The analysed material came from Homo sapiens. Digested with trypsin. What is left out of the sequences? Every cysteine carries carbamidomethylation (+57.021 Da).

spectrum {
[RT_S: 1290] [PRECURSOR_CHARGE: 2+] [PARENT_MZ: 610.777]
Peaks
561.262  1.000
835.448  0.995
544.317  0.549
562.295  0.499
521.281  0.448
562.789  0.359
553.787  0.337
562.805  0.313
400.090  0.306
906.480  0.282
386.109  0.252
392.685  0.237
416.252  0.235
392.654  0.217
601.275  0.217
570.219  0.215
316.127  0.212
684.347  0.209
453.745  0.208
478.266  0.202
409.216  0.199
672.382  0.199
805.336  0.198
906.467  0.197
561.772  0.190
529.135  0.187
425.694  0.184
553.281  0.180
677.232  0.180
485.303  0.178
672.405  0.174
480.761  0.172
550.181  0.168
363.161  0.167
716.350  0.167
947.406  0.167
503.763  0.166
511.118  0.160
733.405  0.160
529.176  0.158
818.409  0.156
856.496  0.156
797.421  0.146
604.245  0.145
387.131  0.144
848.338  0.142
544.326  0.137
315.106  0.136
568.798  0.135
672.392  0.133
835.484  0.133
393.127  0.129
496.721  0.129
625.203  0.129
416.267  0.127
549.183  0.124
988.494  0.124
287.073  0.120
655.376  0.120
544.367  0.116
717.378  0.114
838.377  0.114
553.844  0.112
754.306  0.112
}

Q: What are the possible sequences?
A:
* Y[Phospho]AAYQQLQR - 99%

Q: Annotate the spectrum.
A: 835.45 [y6], 544.32 [y4], 906.48 [y7], 386.11 [b3], 453.75 [y7(2+)], 672.38 [y5], 677.23 [b5], 818.41 [y6-NH3], 416.27 [y3], 549.18 [b4], 287.07 [a2]

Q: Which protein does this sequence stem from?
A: Sulfiredoxin-1 (SRXN1, Q9BYN0), residues 102 to 110.

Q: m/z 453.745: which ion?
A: You are looking at y7(2+) at m/z 453.745, which corresponds to the last 7 residues (AYQQLQR), charge 2+.